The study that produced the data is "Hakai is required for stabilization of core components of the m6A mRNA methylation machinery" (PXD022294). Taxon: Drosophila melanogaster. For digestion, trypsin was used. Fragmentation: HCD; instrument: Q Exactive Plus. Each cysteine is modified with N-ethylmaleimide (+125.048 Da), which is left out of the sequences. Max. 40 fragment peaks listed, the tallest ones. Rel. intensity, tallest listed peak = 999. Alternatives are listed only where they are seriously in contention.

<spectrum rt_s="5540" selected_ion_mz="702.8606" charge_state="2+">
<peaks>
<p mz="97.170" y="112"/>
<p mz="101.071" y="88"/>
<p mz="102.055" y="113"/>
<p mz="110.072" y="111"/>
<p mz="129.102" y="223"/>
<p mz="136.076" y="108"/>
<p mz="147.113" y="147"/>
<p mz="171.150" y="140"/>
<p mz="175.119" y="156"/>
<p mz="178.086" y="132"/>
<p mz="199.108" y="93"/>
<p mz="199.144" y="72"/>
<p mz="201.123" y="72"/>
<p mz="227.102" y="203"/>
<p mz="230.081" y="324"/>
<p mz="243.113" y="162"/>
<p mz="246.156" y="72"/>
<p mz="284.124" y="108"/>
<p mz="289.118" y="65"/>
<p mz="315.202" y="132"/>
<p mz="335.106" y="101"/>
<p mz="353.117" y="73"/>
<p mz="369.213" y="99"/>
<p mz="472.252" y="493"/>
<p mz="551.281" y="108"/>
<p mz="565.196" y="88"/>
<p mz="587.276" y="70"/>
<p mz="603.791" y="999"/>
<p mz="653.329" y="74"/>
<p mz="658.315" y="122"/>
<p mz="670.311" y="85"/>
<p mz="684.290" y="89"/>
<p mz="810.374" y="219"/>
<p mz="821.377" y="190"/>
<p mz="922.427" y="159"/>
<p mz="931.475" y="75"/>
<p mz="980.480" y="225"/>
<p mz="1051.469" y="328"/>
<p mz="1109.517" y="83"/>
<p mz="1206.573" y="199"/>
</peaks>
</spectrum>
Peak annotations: 175.12 -> y1, 810.37 -> y6, 980.48 -> y8, 1109.52 -> y9, 1206.57 -> y10, 603.79 -> y10(2+), 653.33 -> y11(2+), 199.14 -> b2, 171.15 -> a2, 284.12 -> int PEG, 101.07 -> imm. Q, 102.06 -> imm. E, 136.08 -> imm. Y
Ranked matches: {"VVPEGITQYQN[Deamidated]R": "50%", "VVPEGITQYQ[Deamidated]NR": "25%", "VVPEGITQ[Deamidated]YQNR": "20%"}
These differ only in where the modification sits.